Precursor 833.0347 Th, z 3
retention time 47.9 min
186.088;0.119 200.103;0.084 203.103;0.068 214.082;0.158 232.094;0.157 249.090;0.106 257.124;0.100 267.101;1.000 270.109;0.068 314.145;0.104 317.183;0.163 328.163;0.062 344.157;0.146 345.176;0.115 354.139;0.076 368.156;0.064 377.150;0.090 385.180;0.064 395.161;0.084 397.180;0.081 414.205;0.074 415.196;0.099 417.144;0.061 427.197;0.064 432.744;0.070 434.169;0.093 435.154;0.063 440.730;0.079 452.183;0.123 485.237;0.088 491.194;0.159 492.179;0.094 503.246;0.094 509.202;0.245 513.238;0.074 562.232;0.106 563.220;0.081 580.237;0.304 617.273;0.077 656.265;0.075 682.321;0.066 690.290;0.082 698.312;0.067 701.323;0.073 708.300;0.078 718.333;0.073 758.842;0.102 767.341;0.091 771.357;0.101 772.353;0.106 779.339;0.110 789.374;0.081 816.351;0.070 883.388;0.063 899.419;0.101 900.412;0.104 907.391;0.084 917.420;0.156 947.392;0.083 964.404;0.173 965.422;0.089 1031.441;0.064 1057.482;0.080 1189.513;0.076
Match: SSGLSANTAQGTEGSNAGGAAQAGGQTM(+15.99)
Conf.: 99%
Mods: oxidation on M28
Share of listed intensity explained: 79%
Bonds covered: 15 of 27
Protein's organism: Ramazzottius varieornatus
Precursor neutral mass: 2496.082 Da
Ion assignments:
- 186.088: AN internal
- 200.103: AQ internal
- 203.103: y2-CH4SO
- 214.082: b3-H2O
- 232.094: b3
- 249.090: y2-H2O
- 257.124: AQG internal
- 267.101: y2
- 314.145: QAGG internal
- 317.183: a4
- 328.163: GAAQ internal
- 344.157: GGQT internal
- 345.176: b4
- 377.150: y3-H2O
- 395.161: y3
- 414.205: b5-H2O
- 415.196: NTAQ internal
- 434.169: y4-H2O
- 435.154: y4-NH3
- 452.183: y4
- 485.237: b6-H2O
- 491.194: y5-H2O
- 492.179: y5-NH3
- 503.246: b6
- 509.202: y5
- 562.232: y6-H2O
- 563.220: y6-NH3
- 580.237: y6
- 690.290: y7-H2O
- 701.323: b8-NH3
- 708.300: y7
- 718.333: b8
- 771.357: b9-H2O
- 772.353: b9-NH3
- 779.339: y8
- 789.374: b9
- 899.419: b10-H2O
- 900.412: b10-NH3
- 907.391: y10
- 917.420: b10
- 947.392: y11-NH3
- 964.404: y11
- 1057.482: b12-H2O

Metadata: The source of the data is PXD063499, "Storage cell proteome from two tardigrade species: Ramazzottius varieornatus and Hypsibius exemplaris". Species in the dataset: Ramazzottius varieornatus and Hypsibius exemplaris. Experimental condition: material: storage cells; treatment: starved 48 h. enzyme=trypsin. Fragmentation was carried out by HCD, with Orbitrap Exploris 480 as the instrument.